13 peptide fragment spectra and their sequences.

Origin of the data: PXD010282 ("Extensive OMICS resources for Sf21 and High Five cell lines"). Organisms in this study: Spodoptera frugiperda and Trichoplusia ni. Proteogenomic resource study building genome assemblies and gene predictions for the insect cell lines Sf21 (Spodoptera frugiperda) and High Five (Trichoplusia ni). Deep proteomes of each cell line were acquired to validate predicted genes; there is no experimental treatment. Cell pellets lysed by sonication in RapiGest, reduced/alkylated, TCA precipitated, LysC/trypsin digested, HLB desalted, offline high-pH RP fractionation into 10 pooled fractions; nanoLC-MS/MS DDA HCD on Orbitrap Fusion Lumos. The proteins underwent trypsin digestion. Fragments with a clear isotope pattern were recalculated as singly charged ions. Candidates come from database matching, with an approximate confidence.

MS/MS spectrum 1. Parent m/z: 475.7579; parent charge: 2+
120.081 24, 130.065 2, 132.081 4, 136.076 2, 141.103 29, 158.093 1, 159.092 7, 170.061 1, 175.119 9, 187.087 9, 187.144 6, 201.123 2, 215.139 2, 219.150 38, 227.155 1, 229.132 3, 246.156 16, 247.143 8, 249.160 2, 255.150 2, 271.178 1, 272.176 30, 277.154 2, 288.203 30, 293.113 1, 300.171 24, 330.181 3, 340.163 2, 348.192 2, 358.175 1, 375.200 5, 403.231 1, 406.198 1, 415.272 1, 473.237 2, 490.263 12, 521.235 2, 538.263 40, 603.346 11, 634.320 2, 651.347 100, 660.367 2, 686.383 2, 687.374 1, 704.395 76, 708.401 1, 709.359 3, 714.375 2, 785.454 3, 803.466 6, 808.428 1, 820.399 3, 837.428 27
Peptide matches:
#1 LWIYEAR 0.99
Error: -1.0 ppm; Precursor neutral mass: 949.501 Da; Order taken from the database: none
Assigned peaks:
175.119,y1
246.156,y2
375.200,y3
538.263,y4
651.347,y5
837.428,y6
300.171,b2
158.093,y1-NH3
229.132,y2-NH3
358.175,y3-NH3
521.235,y4-NH3
634.320,y5-NH3
820.399,y6-NH3
272.176,a2
249.160,internal-IY-CO
277.154,internal-IY
293.113,internal-YE
406.198,internal-IYE
136.076,immonium Y
159.092,immonium W

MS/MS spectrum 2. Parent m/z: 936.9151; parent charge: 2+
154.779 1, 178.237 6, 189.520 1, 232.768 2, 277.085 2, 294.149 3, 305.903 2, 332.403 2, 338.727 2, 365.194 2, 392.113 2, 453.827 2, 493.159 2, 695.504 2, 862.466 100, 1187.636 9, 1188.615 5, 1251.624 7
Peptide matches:
#1 M[Oxidation]EDTEPFSEELLAAM[Oxidation]K 0.90
Error: -0.7 ppm; Precursor neutral mass: 1871.816 Da; Order taken from the database: M1-E2, P6-A14, M15-K16
Assigned peaks:
294.149,y2
1251.624,y11
277.085,b2
392.113,b3
493.159,b4
1187.636,y11-CH4SO

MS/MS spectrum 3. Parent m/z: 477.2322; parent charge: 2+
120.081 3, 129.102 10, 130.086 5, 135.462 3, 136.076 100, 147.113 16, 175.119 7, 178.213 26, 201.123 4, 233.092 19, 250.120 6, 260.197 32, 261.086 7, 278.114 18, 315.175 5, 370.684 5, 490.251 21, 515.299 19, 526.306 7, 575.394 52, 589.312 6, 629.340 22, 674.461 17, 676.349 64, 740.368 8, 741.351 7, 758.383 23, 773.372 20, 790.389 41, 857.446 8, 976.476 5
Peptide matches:
#1 YNSVDDLK 0.99
Error: -0.3 ppm; Precursor neutral mass: 952.450 Da; Order taken from the database: none
Assigned peaks:
147.113,y1
260.197,y2
490.251,y4
589.312,y5
676.349,y6
790.389,y7
278.114,b2
129.102,y1-H2O
130.086,y1-NH3
773.372,y7-NH3
261.086,b2-NH3
250.120,a2
136.076,immonium Y

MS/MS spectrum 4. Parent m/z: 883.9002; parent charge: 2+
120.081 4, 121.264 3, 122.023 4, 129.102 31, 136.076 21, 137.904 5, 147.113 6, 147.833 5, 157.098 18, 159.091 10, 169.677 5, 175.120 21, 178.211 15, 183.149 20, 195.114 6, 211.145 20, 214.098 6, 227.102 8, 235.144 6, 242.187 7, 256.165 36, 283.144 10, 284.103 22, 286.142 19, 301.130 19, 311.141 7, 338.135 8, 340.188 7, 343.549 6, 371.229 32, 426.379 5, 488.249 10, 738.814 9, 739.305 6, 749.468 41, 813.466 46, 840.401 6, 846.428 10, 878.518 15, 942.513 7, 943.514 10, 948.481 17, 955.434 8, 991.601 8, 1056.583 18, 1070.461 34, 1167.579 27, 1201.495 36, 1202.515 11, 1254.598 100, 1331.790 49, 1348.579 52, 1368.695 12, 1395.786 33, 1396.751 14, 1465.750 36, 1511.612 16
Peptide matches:
#1 GVVYFMDDDNTYSLK 0.99
Error: -0.6 ppm; Precursor neutral mass: 1765.786 Da; Order taken from the database: G1-V2, D9-L14
Assigned peaks:
147.113,y1
840.401,y7
955.434,y8
1070.461,y9
1201.495,y10
1348.579,y11
1511.612,y12
157.098,b2
256.165,b3
242.187,y2-H2O
129.102,a2
120.081,immonium F
136.076,immonium Y

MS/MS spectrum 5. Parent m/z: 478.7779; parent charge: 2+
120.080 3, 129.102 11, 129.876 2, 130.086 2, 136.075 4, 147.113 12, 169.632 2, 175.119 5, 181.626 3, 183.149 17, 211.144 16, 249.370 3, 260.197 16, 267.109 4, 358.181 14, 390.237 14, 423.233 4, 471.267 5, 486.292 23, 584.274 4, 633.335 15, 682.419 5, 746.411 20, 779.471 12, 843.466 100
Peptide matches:
#1 LPLM[Oxidation]PEIK 0.99
Error: +0.0 ppm; Precursor neutral mass: 955.541 Da; Order taken from the database: P5-E6
Assigned peaks:
147.113,y1
260.197,y2
486.292,y4
633.335,y5
746.411,y6
843.466,y7
211.144,b2
471.267,b4
129.102,y1-H2O
130.086,y1-NH3
779.471,y7-CH4SO
183.149,a2
358.181,internal-PLM[Oxidation]
584.274,internal-PLM[Oxidation]PE

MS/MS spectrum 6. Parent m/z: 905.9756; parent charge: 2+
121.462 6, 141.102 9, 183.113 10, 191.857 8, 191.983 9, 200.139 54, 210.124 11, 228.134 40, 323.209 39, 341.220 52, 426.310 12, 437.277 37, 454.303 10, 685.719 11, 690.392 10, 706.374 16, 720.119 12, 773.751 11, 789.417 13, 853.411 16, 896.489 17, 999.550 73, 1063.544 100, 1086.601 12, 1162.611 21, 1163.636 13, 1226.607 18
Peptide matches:
#1 QVLLMYPIM[Oxidation]STGNTVK 0.90
Error: -0.1 ppm; Precursor neutral mass: 1809.937 Da; Order taken from the database: Q1-V2, P7-I8, S10-K16
Assigned peaks:
706.374,y7
853.411,y8
1063.544,y10
1226.607,y11
228.134,b2
341.220,b3
454.303,b4
999.550,y10-CH4SO
1162.611,y11-CH4SO
210.124,b2-H2O
323.209,b3-H2O
437.277,b4-NH3
200.139,a2
426.310,a4

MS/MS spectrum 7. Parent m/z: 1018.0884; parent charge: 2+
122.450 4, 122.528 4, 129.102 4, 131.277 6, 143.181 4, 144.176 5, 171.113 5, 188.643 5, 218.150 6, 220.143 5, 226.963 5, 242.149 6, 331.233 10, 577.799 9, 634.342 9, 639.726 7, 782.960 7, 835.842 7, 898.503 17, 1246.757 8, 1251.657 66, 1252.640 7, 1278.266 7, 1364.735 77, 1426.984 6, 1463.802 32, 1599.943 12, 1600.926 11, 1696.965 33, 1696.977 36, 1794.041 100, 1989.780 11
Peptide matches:
#1 VAAPPPQQPHQVLELVIAK 0.90
Error: -0.2 ppm; Precursor neutral mass: 2034.162 Da; Order taken from the database: V1-A2, P6-Q8, P9-V16, A18-K19
Assigned peaks:
218.150,y2
331.233,y3
1246.757,y11
1599.943,y14
1696.977,y15
1794.041,y16
171.113,b2
242.149,b3
129.102,y1-H2O

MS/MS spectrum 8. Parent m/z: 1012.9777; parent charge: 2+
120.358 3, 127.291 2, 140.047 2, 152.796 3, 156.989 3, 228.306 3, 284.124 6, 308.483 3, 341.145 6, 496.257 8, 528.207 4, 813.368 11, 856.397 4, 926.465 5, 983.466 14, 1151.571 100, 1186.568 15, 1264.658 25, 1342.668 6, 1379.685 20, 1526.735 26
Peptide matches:
#1 GTGPGEFDLPAGITTDTYGR 0.90
Error: -3.9 ppm; Precursor neutral mass: 2023.941 Da; Order taken from the database: G1-E6, P10-A11, T14-D16, T17-R20
Assigned peaks:
496.257,y4
813.368,y7
926.465,y8
983.466,y9
1151.571,y11
1264.658,y12
1379.685,y13
1526.735,y14
856.397,b9-H2O
284.124,internal-PGE
341.145,internal-GPGE

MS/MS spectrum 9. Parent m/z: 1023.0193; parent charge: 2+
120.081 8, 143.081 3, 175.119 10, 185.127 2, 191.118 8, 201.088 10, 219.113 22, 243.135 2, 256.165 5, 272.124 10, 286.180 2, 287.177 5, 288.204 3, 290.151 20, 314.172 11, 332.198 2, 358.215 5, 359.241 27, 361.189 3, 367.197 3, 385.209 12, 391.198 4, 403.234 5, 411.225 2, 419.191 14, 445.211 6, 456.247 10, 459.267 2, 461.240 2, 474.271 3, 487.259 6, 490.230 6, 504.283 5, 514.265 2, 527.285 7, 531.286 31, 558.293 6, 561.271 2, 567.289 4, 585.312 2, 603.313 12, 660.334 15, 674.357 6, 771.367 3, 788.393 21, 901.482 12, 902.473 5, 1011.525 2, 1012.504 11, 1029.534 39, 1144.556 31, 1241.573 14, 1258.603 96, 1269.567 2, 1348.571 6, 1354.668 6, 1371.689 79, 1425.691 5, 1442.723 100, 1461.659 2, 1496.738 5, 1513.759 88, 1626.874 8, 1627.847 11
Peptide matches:
#1 FAAELAALNDQLQEGDALR 0.99
Error: +0.7 ppm; Precursor neutral mass: 2044.024 Da; Order taken from the database: F1-A2
Assigned peaks:
175.119,y1
288.204,y2
359.241,y3
474.271,y4
531.286,y5
660.334,y6
788.393,y7
1029.534,y9
1258.603,y11
1371.689,y12
1442.723,y13
1513.759,y14
1626.874,y15
219.113,b2
290.151,b3
419.191,b4
603.313,b6
674.357,b7
901.482,b9
1144.556,b11
771.367,y7-NH3
1011.525,y9-H2O
1012.504,y9-NH3
1241.573,y11-NH3
1354.668,y12-NH3
1425.691,y13-NH3
514.265,b5-H2O
585.312,b6-H2O
1496.738,b14-H2O
191.118,a2
391.198,a4
143.081,internal-AA
185.127,internal-LA
201.088,internal-AE
243.135,internal-EL
256.165,internal-LAA
272.124,internal-AAE
314.172,internal-AEL
385.209,internal-AAEL
120.081,immonium F

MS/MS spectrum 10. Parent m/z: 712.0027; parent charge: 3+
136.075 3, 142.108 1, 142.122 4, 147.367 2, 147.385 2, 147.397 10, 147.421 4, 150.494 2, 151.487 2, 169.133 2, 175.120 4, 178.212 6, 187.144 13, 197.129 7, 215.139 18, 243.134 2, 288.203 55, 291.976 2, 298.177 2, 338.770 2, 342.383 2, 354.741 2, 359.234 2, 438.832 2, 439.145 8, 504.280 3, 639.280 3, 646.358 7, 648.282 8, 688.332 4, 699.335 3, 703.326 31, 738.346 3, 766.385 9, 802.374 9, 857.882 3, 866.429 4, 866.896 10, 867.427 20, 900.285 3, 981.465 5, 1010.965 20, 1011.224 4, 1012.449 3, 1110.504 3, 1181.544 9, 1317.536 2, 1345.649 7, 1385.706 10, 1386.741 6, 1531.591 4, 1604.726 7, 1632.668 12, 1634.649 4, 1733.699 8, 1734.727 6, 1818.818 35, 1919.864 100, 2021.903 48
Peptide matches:
#1 ITTSQEEYRTYEETDLR 0.99
Error: +0.0 ppm; Precursor neutral mass: 2132.986 Da; Order taken from the database: S4-Q5, Y8-E13, T14-D15
Assigned peaks:
175.120,y1
288.203,y2
504.280,y4
1345.649,y10
802.374,y12++
1818.818,y14
1919.864,y15
1010.965,y16++
215.139,b2
197.129,b2-H2O
298.177,b3-H2O
857.882,b14-NH3++
187.144,a2
136.075,immonium Y

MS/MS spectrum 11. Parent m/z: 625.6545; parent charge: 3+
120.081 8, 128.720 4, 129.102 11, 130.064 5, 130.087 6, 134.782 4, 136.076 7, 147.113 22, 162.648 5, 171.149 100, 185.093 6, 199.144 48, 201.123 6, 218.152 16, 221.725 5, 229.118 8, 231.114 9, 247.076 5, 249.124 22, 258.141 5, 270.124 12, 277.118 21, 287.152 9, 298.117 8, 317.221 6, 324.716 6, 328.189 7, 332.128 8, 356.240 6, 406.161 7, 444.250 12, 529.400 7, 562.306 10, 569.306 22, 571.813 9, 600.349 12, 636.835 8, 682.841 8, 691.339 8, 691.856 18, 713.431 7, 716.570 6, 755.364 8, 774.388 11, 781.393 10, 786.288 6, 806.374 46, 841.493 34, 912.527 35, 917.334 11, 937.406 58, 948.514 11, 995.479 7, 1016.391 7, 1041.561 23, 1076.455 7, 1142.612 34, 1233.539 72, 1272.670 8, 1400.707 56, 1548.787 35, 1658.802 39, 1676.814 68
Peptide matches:
#1 VVEFEETEAQLRPAEK 0.99
Error: -0.3 ppm; Precursor neutral mass: 1873.942 Da; Order taken from the database: P13-E15
Assigned peaks:
147.113,y1
444.250,y4
600.349,y5
713.431,y6
841.493,y7
912.527,y8
1041.561,y9
1142.612,y10
571.813,y10++
1400.707,y12
774.388,y13++
1676.814,y14
199.144,b2
328.189,b3
129.102,y1-H2O
130.087,y1-NH3
258.141,y2-H2O
691.856,y12-H2O++
1658.802,y14-H2O
171.149,a2
201.123,internal-VE-CO
229.118,internal-VE
249.124,internal-EF-CO
277.118,internal-EF
406.161,internal-EFE
120.081,immonium F

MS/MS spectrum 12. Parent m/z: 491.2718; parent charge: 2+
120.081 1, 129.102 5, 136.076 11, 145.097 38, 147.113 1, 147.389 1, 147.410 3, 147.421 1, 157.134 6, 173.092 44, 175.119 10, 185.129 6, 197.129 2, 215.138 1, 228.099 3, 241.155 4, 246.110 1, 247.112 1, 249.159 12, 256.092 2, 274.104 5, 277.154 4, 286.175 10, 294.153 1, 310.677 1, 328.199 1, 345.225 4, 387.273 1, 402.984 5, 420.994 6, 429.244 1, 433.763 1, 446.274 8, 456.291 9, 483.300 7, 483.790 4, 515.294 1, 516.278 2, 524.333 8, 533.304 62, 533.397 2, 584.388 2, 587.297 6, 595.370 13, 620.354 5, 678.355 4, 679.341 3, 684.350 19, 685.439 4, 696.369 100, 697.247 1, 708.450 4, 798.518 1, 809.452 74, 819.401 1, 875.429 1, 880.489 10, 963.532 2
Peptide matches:
#1 TALYSTGLR 0.99
Error: -0.0 ppm; Precursor neutral mass: 980.529 Da; Order taken from the database: G7-L8
Assigned peaks:
175.119,y1
345.225,y3
446.274,y4
533.304,y5
696.369,y6
809.452,y7
880.489,y8
173.092,b2
286.175,b3
328.199,y3-NH3
429.244,y4-NH3
515.294,y5-H2O
516.278,y5-NH3
678.355,y6-H2O
679.341,y6-NH3
145.097,a2
157.134,internal-AL-CO
185.129,internal-AL
228.099,internal-STG-H2O
246.110,internal-STG
249.159,internal-LY-CO
277.154,internal-LY
136.076,immonium Y

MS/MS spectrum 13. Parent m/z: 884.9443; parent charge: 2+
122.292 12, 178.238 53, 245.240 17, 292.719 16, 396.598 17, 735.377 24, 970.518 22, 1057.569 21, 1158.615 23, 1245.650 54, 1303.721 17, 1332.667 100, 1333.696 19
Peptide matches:
#1 TPTHSSTSSPAPASTIAR 0.90
Error: -0.6 ppm; Precursor neutral mass: 1767.874 Da; Order taken from the database: T1-T3, S8-R18
Assigned peaks:
1057.569,y11
1158.615,y12
1245.650,y13
1332.667,y14
735.377,y15++